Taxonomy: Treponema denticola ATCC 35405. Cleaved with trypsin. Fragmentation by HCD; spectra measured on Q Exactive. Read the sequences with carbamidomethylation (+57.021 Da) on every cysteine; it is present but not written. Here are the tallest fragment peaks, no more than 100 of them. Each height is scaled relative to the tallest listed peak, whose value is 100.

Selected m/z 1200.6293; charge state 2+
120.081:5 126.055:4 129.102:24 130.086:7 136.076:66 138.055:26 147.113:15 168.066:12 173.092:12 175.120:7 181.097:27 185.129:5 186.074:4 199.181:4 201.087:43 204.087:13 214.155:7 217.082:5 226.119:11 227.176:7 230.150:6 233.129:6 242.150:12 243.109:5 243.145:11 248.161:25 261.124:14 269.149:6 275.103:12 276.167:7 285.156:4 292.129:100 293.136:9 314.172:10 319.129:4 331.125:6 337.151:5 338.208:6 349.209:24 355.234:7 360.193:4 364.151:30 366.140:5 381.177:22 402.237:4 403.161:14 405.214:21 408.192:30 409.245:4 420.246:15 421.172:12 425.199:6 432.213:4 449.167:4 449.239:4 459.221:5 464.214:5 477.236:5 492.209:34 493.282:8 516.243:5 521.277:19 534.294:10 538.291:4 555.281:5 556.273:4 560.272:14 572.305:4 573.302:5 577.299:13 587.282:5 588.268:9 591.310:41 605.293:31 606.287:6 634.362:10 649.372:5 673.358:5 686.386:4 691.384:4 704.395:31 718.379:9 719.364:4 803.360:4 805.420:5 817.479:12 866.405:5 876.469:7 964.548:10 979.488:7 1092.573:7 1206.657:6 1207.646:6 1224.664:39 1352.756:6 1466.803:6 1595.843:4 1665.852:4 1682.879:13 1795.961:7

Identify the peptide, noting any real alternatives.
AEYQLLSENKPYFILGNATTK, 0.99

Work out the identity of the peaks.
120.081 Imm-F
129.102 y(1)-H2O
130.086 y(1)-NH3
136.076 Imm-Y
147.113 y(1)
173.092 a(2)
199.181 internal LL-CO
201.087 b(2)
214.155 internal QL-CO
217.082 internal SE
227.176 internal LL
230.150 y(2)-H2O
233.129 internal PY-CO
242.150 internal QL
243.109 internal GNA
243.145 internal NK
248.161 y(2)
261.124 internal PY
285.156 internal LGN
292.129 internal YQ
331.125 internal SEN
349.209 y(3)
355.234 internal QLL
364.151 b(3)
402.237 y(4)-H2O
403.161 internal EYQ-H2O
405.214 internal YQL
408.192 internal PYF
420.246 y(4)
421.172 internal EYQ
459.221 internal SENK
464.214 a(4)
492.209 b(4)
521.277 internal PYFI
534.294 y(5)
573.302 y(6)-H2O
577.299 a(5)
587.282 b(5)-H2O
588.268 b(5)-NH3
591.310 y(6)
605.293 b(5)
634.362 internal PYFIL
686.386 y(7)-H2O
691.384 internal PYFILG
704.395 y(7)
718.379 b(6)
817.479 y(8)
964.548 y(9)
1206.657 y(11)-H2O
1207.646 y(11)-NH3
1224.664 y(11)
1352.756 y(12)
1466.803 y(13)
1595.843 y(14)
1665.852 y(15)-NH3
1682.879 y(15)
1795.961 y(16)

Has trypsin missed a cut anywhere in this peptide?
The peptide contains none.